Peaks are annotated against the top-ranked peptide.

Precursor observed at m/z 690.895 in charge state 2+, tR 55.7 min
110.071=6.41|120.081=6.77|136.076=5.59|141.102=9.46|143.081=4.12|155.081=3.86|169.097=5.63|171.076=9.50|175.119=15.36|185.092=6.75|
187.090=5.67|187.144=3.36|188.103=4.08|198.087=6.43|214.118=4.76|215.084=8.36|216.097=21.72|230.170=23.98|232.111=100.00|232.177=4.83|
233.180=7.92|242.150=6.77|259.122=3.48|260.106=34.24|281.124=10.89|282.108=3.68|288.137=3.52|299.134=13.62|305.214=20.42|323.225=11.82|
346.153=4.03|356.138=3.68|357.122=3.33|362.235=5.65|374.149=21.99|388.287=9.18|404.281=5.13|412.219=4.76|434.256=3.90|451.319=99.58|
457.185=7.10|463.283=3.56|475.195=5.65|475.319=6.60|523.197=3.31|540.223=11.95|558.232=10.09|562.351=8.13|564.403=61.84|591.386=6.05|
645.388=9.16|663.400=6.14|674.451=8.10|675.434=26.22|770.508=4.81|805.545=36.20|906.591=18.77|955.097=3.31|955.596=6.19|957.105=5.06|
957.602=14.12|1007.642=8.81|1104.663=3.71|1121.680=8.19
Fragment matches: y1+ = 451.319; y2+ = 564.403; y4+ = 805.545; y5+ = 906.591; y6+ = 1007.642; y7+ = 1121.680; b2+ = 260.106; b3+ = 374.149; b4+ = 475.195; y3-H2O+ = 674.451; y3-NH3+ = 675.434; y7-NH3+ = 1104.663; b3-H2O+ = 356.138; b3-NH3+ = 357.122; b4-H2O+ = 457.185; b5-H2O+ = 558.232; a2+ = 232.111; a3+ = 346.153; int NT-CO = 188.103; int NT-H2O = 198.087; int VN = 214.118; int NT = 216.097; int LQ = 242.150; intact tag = 305.214
Shortlist:
1. C[Carbamidomethyl]VNTTLQIK[TMTpro], probability 99%
Mods: carbamidomethylation on C1 and a TMTpro tag on K9
Calculated mass: 1379.7767 Da
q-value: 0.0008
Source protein: Adenylyl cyclase-associated protein 1 (CAP1, Q01518)
Position in protein: 356-364
Taxon: Homo sapiens
Observed mass: 1379.775 Da
Residues the ladder does not order: C1-V2, L6-Q7

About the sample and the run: Taxonomy: Homo sapiens. Peptides were generated by digestion with trypsin. The spectra come from Orbitrap Exploris 480, and fragmentation was by HCD.